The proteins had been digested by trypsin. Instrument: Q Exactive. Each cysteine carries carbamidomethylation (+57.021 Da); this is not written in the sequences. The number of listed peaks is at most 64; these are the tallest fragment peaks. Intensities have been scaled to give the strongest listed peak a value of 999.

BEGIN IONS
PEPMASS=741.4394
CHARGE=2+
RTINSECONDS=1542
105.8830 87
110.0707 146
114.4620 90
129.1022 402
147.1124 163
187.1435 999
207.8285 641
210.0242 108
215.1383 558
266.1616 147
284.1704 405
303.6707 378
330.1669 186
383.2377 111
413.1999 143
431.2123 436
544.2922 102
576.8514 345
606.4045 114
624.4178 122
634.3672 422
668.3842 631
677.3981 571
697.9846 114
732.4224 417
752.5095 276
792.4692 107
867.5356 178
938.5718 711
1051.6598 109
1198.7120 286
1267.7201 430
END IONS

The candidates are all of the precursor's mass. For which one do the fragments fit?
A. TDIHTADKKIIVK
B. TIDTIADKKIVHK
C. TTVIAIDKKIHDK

Answer: B

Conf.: 99%
Fragment annotation:
147.1124  y1
284.1704  y2
383.2377  y3
624.4178  y5
752.5095  y6
867.5356  y7
938.5718  y8
1051.6598  y9
576.8514  y10 2+
1267.7201  y11
634.3672  y11 2+
215.1383  b2
330.1669  b3
431.2123  b4
544.2922  b5
1198.7120  b11
668.3842  b12 2+
129.1022  y1-H2O
266.1616  y2-H2O
413.1999  b4-H2O
187.1435  a2
732.4224  precursor-H2O 2+
110.0707  H immonium